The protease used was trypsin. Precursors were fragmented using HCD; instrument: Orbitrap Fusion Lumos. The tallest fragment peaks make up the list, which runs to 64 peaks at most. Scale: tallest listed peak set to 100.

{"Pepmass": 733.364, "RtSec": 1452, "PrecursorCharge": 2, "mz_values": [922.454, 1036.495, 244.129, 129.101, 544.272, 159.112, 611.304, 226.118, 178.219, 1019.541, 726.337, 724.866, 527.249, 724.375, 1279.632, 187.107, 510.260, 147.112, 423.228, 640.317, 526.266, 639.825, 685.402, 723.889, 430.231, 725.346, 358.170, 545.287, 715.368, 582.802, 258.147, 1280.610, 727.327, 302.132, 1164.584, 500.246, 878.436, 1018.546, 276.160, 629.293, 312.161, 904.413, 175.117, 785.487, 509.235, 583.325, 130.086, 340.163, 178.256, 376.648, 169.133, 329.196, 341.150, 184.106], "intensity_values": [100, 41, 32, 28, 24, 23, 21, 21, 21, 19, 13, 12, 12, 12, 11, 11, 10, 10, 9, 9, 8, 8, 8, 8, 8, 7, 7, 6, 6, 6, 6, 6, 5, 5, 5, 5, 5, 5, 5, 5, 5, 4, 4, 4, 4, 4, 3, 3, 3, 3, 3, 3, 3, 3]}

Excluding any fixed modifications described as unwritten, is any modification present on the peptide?
Nope.

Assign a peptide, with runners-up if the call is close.
- SVDKNPVDTSFEK, probability 99%

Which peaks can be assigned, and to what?
y1-H2O at 129.101, y1-NH3 at 130.086, y1 at 147.112, a2 at 159.112, b2 at 187.107, int. DK at 244.129, y2-H2O at 258.147, y2 at 276.160, b3 at 302.132, b6-H2O 2+ at 312.161, int. DKN at 358.170, y3 at 423.228, b4 at 430.231, y4 at 510.260, b5-H2O at 526.266, b5-NH3 at 527.249, b5 at 544.272, y10 2+ at 582.802, y5 at 611.304, y11 2+ at 640.317, y6 at 726.337, y8 at 922.454, y9 at 1036.495, y10 at 1164.584, y11 at 1279.632